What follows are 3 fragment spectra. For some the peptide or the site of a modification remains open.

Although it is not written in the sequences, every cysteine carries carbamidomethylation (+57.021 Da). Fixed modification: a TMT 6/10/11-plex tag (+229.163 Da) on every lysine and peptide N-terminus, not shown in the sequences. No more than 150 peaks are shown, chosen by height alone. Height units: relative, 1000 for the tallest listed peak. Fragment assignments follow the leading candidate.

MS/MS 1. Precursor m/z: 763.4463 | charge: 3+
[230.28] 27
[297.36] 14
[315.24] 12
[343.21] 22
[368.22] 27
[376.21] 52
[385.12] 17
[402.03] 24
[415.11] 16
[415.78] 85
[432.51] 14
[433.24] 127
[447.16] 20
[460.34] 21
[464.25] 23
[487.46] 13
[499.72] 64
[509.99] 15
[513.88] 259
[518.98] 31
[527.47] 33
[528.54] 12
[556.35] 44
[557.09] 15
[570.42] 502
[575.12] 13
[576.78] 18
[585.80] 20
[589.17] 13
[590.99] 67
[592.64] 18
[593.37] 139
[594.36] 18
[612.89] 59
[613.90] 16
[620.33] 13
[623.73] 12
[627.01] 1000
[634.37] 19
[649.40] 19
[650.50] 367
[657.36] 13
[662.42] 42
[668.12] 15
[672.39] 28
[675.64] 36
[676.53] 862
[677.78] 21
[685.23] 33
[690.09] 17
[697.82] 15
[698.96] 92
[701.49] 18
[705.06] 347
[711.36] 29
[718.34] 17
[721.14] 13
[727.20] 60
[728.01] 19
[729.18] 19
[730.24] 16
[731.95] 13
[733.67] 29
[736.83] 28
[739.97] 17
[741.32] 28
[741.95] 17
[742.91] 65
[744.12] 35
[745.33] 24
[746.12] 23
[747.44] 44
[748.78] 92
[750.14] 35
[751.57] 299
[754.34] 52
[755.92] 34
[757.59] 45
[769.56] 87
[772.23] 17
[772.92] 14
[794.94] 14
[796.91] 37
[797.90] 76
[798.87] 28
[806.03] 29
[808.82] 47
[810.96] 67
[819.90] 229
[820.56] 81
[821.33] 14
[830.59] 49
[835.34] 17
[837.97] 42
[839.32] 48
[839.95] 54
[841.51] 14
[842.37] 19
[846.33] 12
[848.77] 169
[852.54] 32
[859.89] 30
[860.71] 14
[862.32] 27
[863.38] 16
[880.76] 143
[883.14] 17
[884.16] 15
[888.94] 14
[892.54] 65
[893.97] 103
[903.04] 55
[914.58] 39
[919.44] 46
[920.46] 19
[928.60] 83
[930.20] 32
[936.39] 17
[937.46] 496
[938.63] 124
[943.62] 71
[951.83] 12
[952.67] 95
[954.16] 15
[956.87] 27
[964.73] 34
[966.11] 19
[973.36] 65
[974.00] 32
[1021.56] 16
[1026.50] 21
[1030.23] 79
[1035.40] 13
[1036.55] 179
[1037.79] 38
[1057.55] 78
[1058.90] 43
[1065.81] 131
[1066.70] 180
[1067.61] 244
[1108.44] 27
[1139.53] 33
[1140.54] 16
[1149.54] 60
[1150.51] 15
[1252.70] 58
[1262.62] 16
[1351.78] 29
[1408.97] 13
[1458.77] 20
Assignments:
433.24,y2 +GK
593.37,y3 +C
650.50,y4 +G
751.57,y5 +T
880.76,y6 +E
937.46,y7 +G
1036.55,y8 +V
518.98,y8(2+)
1149.54,y9 +L
1458.77,y12 +PVL
830.59,b3 +NKE
415.78,b3(2+)
513.88,b5(2+) +PV
570.42,b6(2+) +L
1252.70,b7 +L
627.01,b7(2+)
1351.78,b8 +V
676.53,b8(2+)
705.06,b9(2+) +G
769.56,b10(2+) +E
819.90,b11(2+) +T
848.77,b12(2+) +G
928.60,b13(2+) +C
594.36,y3 isotope
938.63,y7 isotope
1150.51,y9 isotope
Leading candidate: NKEPVLLVGETGCGK
Reliability: very strong, 99%
Error: -0.3 ppm | Organism: Saccharomyces cerevisiae | Observed mass: 2287.317 Da

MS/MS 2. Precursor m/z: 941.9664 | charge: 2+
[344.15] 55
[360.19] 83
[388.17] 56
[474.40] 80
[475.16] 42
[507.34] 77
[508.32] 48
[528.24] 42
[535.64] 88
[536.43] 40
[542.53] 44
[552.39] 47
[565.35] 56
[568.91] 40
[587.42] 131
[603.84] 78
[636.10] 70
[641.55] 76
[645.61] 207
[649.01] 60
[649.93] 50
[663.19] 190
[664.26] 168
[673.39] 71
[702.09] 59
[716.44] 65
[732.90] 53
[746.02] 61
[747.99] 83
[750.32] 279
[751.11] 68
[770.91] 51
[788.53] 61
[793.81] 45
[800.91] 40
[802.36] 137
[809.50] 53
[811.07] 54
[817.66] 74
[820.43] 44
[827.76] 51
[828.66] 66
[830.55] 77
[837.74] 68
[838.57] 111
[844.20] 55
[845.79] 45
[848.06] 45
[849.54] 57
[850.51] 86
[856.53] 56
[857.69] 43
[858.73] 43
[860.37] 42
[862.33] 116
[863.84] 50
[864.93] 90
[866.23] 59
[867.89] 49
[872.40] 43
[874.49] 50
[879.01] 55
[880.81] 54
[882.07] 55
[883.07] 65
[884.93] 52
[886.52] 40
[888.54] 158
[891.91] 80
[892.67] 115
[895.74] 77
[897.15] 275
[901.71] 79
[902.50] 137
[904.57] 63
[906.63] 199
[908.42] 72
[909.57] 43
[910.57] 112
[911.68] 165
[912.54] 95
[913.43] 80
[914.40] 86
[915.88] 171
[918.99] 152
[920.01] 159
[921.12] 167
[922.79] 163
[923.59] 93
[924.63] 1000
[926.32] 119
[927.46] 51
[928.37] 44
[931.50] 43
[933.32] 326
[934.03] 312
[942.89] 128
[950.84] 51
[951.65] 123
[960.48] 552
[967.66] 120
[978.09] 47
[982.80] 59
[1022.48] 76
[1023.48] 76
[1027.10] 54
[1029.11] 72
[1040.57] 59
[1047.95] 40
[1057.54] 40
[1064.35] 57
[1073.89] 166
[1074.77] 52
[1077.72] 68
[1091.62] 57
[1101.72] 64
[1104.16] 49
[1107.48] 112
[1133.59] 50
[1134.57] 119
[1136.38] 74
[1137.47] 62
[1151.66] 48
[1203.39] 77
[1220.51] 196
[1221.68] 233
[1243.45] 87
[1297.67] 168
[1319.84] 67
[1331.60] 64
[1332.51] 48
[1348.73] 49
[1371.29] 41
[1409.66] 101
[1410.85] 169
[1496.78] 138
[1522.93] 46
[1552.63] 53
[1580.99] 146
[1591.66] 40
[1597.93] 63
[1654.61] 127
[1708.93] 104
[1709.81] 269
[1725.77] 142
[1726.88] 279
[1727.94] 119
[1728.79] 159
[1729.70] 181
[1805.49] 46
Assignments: no assignments
Leading candidate: no peptide assigned
Observed mass: 1881.918 Da

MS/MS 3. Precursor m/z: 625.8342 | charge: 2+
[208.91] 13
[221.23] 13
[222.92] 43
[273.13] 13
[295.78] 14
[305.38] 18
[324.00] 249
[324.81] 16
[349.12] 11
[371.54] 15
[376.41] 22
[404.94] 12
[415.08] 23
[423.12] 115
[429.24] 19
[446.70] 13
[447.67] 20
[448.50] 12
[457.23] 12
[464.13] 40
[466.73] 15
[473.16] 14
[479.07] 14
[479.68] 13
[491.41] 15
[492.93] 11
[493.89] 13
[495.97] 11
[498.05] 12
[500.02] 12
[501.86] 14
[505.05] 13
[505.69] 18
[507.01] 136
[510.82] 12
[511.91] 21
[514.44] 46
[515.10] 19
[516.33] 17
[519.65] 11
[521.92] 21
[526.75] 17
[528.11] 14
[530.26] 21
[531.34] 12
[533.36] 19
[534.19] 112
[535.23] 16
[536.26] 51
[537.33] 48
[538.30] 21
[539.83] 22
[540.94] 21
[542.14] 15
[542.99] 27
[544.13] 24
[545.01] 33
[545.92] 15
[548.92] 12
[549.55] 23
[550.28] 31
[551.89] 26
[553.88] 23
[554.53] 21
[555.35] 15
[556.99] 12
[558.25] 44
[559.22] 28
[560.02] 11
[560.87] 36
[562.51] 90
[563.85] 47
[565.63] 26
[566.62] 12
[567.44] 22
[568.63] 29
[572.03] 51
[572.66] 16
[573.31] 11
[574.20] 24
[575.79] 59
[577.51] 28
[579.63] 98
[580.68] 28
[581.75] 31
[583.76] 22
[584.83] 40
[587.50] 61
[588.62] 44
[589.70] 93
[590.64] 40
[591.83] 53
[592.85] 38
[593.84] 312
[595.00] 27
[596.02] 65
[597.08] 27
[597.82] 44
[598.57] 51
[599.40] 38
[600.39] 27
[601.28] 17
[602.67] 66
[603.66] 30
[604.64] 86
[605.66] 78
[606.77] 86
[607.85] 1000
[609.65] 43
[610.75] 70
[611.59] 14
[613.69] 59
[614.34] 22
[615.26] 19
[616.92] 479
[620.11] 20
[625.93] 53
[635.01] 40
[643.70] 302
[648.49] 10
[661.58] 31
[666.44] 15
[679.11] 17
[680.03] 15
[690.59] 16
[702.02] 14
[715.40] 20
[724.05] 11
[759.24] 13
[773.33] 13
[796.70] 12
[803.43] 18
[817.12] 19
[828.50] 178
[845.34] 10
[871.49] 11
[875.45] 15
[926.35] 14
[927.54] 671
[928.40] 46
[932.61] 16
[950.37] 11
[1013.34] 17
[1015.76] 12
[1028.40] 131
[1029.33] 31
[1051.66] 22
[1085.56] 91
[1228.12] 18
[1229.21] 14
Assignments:
222.92,y2 +GM(ox)
324.00,y3 +T
423.12,y4 +V
536.26,y5 +L
715.40,b5
828.50,b6 +L
927.54,b7 +V
1028.40,b8 +T
1085.56,b9 +G
616.92,precursor-H2O(2+)
928.40,b7 isotope
1029.33,b8 isotope
Leading candidate: AQSQALVTGM(ox)
Reliability: very strong, 99%
Error: -0.1 ppm | Organism: Saccharomyces cerevisiae | Observed mass: 1249.654 Da

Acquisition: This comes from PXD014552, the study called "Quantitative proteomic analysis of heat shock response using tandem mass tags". Sampled organism(s): Saccharomyces cerevisiae. Reduction (TCEP), alkylation (iodoacetamide), chloroform-methanol cleanup, trypsin digestion, Sep-Pak desalting, TMT 2-plex labelling, basic-pH C18 fractionation into super-fractions, nano-LC C18 on Orbitrap Fusion/Lumos with CID MS2 ion trap and SPS-HCD MS3 (multinotch). Fragment m/z values are accurate only to about 0.5.